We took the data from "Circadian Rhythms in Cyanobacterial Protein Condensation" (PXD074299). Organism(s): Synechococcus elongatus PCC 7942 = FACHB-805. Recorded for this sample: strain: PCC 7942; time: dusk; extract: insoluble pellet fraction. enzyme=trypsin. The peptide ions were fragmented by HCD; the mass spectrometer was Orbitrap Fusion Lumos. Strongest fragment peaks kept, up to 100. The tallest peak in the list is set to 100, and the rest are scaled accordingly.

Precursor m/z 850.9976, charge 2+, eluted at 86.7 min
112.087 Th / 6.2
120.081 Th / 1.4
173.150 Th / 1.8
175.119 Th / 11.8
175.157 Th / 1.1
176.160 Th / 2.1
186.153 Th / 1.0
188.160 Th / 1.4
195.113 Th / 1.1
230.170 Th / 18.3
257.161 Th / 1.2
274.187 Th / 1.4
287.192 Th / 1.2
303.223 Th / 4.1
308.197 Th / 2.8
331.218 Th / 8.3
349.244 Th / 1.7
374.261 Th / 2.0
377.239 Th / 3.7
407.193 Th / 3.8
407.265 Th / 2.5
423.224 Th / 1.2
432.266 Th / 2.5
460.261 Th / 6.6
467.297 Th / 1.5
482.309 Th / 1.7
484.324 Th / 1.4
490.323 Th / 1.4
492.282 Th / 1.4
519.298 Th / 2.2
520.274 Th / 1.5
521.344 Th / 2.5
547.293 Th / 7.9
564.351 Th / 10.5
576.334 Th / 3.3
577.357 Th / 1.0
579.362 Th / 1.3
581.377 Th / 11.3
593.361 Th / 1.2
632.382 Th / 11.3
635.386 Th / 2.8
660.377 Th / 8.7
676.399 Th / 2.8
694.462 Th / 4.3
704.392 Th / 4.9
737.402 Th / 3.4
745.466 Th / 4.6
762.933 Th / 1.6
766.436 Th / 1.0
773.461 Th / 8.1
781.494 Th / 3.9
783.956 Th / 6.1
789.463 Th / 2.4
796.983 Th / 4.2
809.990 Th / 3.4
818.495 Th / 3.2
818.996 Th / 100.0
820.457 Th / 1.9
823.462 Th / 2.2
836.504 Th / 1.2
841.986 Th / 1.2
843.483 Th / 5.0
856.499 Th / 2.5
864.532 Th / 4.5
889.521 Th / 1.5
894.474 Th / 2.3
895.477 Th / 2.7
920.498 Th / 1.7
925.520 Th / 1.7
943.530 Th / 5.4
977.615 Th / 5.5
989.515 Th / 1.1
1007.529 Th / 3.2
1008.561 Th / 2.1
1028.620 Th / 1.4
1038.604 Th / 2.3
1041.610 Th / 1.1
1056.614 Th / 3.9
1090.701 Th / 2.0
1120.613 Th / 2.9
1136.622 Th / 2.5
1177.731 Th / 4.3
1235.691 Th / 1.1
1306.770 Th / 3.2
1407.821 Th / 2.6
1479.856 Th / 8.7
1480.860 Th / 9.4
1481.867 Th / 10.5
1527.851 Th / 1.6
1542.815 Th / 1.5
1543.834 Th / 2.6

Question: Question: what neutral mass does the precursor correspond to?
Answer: In daltons, 1699.981, from (m/z − 1.00728) × 2.

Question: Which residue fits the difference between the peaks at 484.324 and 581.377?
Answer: gap=97.053; residue=proline (P); residue mass=97.053

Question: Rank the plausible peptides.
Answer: {"[+229.1629]-TESILM[+15.9949]SLPPLVR": "99%"}

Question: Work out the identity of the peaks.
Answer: 175.119: y1, 274.187: y2, 484.324: y4, 581.377: y5, 694.462: y6, 781.494: y7, 1041.610: y9, 331.218: b1, 460.261: b2, 547.293: b3, 660.377: b4, 773.461: b5, 920.498: b6, 1007.529: b7, 1120.613: b8, 257.161: y2-NH3, 467.297: y4-NH3, 564.351: y5-NH3, 864.532: y8-CH4SO, 977.615: y9-CH4SO, 1090.701: y10-CH4SO, 1177.731: y11-CH4SO, 1306.770: y12-CH4SO, 856.499: b6-CH4SO, 943.530: b7-CH4SO, 989.515: b7-H2O, 1056.614: b8-CH4SO, 303.223: a1, 432.266: a2, 519.298: a3, 632.382: a4, 745.466: a5, 818.996: p-CH4SO^2, 841.986: p-H2O^2, 308.197: int LPP, 407.265: int PPLV, 112.087: immonium R-NH3, 230.170: cleaved tag

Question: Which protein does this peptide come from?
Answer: Oxygen-dependent coproporphyrinogen-III oxidase (hemF, Q5N3S5, Synechococcus sp.), residues 298 to 310; it is shared, with other genes numbering 2.

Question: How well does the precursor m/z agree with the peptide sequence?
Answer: Theoretical m/z 850.9945; mass error +3.6 ppm.

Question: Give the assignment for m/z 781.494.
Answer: The identity of the m/z 781.494 peak is y7: the last 7 residues (SLPPLVR), charge 1+.

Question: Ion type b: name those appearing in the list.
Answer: b1, b2, b3, b4, b5, b6, b7 and b8.